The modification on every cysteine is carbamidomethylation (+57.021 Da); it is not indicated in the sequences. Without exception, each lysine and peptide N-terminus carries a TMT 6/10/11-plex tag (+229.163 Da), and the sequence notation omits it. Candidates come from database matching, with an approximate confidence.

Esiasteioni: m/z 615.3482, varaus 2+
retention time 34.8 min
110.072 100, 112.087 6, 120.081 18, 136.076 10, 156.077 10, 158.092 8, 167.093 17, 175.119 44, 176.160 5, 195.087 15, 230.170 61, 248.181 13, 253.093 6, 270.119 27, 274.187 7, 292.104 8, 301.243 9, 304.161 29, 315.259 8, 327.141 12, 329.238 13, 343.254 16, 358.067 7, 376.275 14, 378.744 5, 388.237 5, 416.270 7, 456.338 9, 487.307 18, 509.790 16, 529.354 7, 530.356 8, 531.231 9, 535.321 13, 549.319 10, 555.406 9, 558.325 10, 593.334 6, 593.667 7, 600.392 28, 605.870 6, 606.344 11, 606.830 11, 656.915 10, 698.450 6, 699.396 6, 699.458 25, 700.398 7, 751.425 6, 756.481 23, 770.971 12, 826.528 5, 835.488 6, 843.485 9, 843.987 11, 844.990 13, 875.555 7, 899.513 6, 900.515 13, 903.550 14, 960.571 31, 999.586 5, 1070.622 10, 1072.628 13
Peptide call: GTVLVGFGHN
Confidence: high
Also possible: none
Modified residues: only the fixed ones | Theoretical neutral mass: 1228.6767 Da | Explained intensity: 47% | Measured neutral mass: 1228.682 Da | Residues the ladder does not order: G1-T2
Interpreted peaks: imm H = 110.072; imm F = 120.081; intact tag = 230.170; y2-NH3 = 253.093; y2 = 270.119; y3 = 327.141; b2 = 388.237; b3 = 487.307; y5 = 531.231; b9++ = 549.319; b4 = 600.392; parent-H2O++ = 606.344; parent-NH3++ = 606.830; b5 = 699.458; b6 = 756.481; a7 = 875.555; b7 = 903.550; b8 = 960.571

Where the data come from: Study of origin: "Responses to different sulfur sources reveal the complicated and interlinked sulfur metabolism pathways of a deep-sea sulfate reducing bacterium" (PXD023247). The biological source of the sample is Oceanidesulfovibrio marinus. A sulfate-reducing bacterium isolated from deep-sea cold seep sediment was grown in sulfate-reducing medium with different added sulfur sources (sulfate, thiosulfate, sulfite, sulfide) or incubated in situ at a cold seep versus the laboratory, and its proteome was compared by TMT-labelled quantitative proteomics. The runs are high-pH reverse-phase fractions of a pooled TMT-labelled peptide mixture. The digestion used trypsin. The measurements used Q Exactive Plus as the mass spectrometer and HCD for fragmentation.